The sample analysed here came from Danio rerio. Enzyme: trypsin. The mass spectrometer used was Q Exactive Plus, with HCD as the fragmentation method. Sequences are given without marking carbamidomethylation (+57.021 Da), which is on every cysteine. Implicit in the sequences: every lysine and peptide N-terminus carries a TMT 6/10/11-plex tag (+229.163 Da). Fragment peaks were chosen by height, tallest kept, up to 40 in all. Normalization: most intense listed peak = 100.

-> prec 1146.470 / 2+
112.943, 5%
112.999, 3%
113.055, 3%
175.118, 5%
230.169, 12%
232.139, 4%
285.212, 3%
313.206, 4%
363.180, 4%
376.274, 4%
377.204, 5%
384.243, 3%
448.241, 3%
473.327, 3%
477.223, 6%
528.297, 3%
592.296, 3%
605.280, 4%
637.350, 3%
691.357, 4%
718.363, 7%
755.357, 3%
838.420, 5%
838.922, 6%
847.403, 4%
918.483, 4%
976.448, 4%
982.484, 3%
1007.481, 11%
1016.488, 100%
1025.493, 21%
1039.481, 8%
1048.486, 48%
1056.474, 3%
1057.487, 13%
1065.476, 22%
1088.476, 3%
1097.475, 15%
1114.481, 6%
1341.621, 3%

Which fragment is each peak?
y1: 175.118
y2: 232.139
y3: 363.180
y4: 477.223
y5: 605.280
y6: 718.363
y7: 847.403
y8: 976.448
b1: 377.204
b2: 448.241
b4: 592.296
b5: 755.357
b8: 982.484
b2-CH4SO: 384.243
b4-CH4SO: 528.297
b5-CH4SO: 691.357
b8-CH4SO: 918.483
p-H3PO4++: 1097.475
whole tag: 230.169

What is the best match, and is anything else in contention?
1. M[+15.9949]AGSYGGLS[+79.9663]S[+79.9663]EELQNMGR, 99%

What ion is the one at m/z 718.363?
At m/z 718.363: y6, corresponding to the last 6 residues (LQNMGR), charge 1+.

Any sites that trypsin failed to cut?
No missed sites.

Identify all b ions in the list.
b1, b2, b4, b5 and b8.